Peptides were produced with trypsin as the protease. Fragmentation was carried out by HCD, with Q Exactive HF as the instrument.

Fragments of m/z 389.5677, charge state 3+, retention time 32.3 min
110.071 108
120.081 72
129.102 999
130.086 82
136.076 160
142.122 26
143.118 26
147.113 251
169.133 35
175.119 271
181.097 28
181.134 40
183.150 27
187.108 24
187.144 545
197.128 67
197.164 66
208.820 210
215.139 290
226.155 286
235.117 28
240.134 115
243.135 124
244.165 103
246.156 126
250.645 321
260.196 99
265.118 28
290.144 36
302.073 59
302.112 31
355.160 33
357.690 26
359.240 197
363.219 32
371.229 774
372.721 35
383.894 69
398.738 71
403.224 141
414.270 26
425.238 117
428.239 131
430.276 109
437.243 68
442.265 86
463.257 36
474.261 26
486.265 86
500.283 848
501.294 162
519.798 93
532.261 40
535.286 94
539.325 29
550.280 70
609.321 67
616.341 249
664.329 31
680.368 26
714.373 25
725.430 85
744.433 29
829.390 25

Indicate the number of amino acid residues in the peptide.
10 residues.

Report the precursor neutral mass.
Evaluating 3 × (m/z − 1.00728) gives 1165.681 Da.

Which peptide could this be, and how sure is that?
KIEAPKPIDR (confidence 0.99)

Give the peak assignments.
175.119 (y1) | 250.645 (y4^2) | 290.144 (y2) | 363.219 (y6^2) | 371.229 (b3) | 383.894 (prec-NH3^3) | 398.738 (y7^2) | 414.270 (a4) | 425.238 (b4-NH3) | 430.276 (b8-H2O^2) | 442.265 (b4) | 463.257 (y8^2) | 500.283 (y4) | 519.798 (y9^2) | 725.430 (y6)

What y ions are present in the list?
y1, y2, y4, y6, y7, y8 and y9.

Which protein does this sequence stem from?
Glutamine synthetase (BSQ49_07685, A0A3Q8CEV0, Liquorilactobacillus hordei), residues 364 to 373.